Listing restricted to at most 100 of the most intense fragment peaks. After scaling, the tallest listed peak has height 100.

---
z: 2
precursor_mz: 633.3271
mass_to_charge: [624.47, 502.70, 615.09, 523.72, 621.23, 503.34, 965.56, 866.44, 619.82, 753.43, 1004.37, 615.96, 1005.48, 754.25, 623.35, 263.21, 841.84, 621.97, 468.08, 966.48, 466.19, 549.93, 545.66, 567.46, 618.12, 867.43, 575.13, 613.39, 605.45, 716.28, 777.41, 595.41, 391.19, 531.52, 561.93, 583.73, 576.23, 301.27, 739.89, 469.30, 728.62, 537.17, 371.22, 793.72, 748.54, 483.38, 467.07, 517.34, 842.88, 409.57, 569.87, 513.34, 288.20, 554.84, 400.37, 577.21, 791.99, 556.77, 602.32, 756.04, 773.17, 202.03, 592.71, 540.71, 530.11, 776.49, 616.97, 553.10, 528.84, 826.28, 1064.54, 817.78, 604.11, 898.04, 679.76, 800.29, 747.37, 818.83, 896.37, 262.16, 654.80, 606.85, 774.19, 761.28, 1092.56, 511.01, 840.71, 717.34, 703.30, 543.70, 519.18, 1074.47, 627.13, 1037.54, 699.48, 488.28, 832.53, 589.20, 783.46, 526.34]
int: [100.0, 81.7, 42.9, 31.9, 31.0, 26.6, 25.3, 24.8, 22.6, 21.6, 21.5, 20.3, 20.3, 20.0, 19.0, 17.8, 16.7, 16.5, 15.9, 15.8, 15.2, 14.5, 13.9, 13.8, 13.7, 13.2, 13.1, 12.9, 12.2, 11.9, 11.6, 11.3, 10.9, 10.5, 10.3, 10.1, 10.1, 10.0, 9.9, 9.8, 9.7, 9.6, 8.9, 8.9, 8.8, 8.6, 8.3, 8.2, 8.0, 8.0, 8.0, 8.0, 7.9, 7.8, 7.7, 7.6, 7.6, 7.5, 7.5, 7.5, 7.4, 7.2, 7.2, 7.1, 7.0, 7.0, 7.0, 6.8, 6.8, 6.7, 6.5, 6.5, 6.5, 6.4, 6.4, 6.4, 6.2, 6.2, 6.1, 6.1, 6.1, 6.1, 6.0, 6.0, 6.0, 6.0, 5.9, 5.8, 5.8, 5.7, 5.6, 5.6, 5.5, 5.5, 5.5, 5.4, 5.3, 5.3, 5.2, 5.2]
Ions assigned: 202.03 -> b2, 262.16 -> y2, 301.27 -> b3, 391.19 -> y3-H2O, 400.37 -> b4, 466.19 -> y4, 483.38 -> y9 2+, 513.34 -> b5, 523.72 -> y10-H2O 2+, 567.46 -> y5, 621.23 -> y6-NH3, 624.47 -> p-H2O 2+, 699.48 -> b7, 753.43 -> y7, 783.46 -> b8-NH3, 866.44 -> y8, 867.43 -> y8 M+1, 965.56 -> y9, 966.48 -> y9 M+1, 1004.37 -> b10, 1064.54 -> y10, 1074.47 -> b11-NH3
Best hit: SNVVLDATGFSR (high)
Mods: none; Molecular formula: C54H88N16O19; Calculated mass: 1264.6412 Da; Intensity explained: 32%

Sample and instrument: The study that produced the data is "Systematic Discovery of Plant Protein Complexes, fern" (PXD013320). The sample was taken from Ceratopteris richardii. Digest: trypsin. MS instrument: Orbitrap Fusion. Expect fragment mass errors of up to 0.5 m/z.